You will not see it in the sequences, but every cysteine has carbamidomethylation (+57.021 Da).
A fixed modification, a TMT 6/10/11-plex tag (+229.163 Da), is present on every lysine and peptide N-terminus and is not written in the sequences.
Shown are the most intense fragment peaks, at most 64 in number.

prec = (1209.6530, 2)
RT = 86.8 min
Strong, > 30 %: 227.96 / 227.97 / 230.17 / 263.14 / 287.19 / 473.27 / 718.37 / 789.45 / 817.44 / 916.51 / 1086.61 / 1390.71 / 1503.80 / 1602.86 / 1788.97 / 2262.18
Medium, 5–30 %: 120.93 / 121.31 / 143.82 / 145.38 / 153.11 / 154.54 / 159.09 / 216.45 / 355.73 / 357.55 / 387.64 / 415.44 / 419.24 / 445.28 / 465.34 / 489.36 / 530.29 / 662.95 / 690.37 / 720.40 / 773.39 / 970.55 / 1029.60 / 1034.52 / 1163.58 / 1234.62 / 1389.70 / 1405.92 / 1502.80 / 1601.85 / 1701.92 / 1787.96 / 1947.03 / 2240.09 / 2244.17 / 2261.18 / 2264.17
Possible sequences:
1) GWGTSVVIGVAGAGQEISTRPF: 99%
PTMs: only the fixed ones; Mass error: +0.4 ppm; Backbone bonds with an ion: 13 of 21; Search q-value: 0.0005; Species: Drosophila melanogaster; Precursor neutral mass: 2417.291 Da; Residues the ladder does not order: V10-A13, G14-E16, I17-T19, P21-F22
Peak labels:
  263.14 y2 +PF
  419.24 y3 +R
  720.40 y6 +IST
  1034.52 y9 +GQE
  1389.70 y14
  1502.80 y15 +I
  1601.85 y16 +V
  1787.96 y18 +SV
  287.19 b1 +G
  473.27 b2 +W
  530.29 b3 +G
  718.37 b5 +TS
  817.44 b6 +V
  916.51 b7 +V
  1029.60 b8 +I
  1086.61 b9 +G
  445.28 a2
  690.37 a5
  789.45 a6
  159.09 W immonium
  230.17 cleaved tag
  1788.97 y18 13C

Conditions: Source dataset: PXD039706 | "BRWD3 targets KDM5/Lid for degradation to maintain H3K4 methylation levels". Taxon: Drosophila melanogaster. Experimental condition: material: embryos; time: 18-24 h after egg laying; extract: anti-HA immunoprecipitation; mixed conditions: BRWD3-HA IP and Oregon-R control IP, 3 replicates each. Protein digestion was performed with trypsin. Precursors were fragmented using HCD; instrument: Orbitrap Fusion.